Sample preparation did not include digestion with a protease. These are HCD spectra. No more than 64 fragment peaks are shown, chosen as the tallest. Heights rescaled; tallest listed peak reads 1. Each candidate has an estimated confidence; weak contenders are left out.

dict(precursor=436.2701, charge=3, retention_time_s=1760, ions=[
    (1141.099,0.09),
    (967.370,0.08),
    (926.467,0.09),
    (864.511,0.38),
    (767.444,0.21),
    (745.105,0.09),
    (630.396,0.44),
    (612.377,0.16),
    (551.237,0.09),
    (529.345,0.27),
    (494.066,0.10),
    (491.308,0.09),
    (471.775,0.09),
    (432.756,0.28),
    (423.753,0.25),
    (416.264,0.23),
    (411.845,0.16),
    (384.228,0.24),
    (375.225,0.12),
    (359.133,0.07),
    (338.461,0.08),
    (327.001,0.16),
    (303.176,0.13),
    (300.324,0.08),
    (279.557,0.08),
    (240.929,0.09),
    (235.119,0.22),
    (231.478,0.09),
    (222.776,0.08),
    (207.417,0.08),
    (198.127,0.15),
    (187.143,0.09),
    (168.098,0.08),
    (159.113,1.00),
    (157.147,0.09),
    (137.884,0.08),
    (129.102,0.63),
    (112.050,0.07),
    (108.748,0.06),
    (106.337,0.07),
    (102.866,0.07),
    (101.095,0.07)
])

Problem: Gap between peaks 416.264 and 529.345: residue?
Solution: The observed gap, 113.081, agrees with the residue mass of leucine or isoleucine (L/I), 113.084.

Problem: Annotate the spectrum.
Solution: 159.113 [a2+]; 235.119 [int(PH)]; 303.176 [y2+]; 375.225 [y6-H2O++]; 384.228 [y6++]; 416.264 [y3+]; 423.753 [y7-H2O++]; 432.756 [y7++]; 491.308 [int(KKPH)]; 529.345 [y4+]; 612.377 [y5-H2O+]; 630.396 [y5+]; 767.444 [y6+]; 864.511 [y7+]

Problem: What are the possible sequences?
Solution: SVKKPHTLLQR - 0.99